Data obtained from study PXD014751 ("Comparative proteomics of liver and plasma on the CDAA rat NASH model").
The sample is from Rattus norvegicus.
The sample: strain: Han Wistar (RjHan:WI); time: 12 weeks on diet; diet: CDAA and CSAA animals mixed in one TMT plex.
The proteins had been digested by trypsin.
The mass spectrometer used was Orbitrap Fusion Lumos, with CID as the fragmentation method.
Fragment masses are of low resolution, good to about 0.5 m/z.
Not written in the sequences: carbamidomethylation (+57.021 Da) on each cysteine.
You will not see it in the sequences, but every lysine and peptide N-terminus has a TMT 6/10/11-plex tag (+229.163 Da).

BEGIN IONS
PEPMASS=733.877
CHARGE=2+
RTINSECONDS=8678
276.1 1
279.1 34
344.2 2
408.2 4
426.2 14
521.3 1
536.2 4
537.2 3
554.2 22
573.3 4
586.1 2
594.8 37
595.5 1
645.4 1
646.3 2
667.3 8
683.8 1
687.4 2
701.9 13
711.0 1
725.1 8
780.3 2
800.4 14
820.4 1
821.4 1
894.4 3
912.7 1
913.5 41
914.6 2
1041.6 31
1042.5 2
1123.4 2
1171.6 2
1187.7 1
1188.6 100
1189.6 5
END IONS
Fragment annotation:
- 279.1: y(2) +PY
- 426.2: y(3) +M(+15.99)
- 554.2: y(4) +Q
- 667.3: y(5) +L
- 780.3: y(6) +L
- 894.4: y(7) +N
- 344.2: b(1) +N
- 573.3: b(3) +TQ
- 687.4: b(4) +N
- 800.4: b(5) +L
- 913.5: b(6) +L
- 1041.6: b(7) +Q
- 1188.6: b(8) +M(+15.99)
- 408.2: y(3)-H2O
- 536.2: y(4)-H2O
- 1171.6: b(8)-NH3
- 725.1: prec-H2O++
- 914.6: b(6) isotope
- 1042.5: b(7) isotope
- 1189.6: b(8) isotope
Putative peptide: NTQNLLQM(+15.99)PY
Certainty: low
Competing matches: NTQNLIQM(+15.99)PY - low
The I/L forms fit the peaks equally well.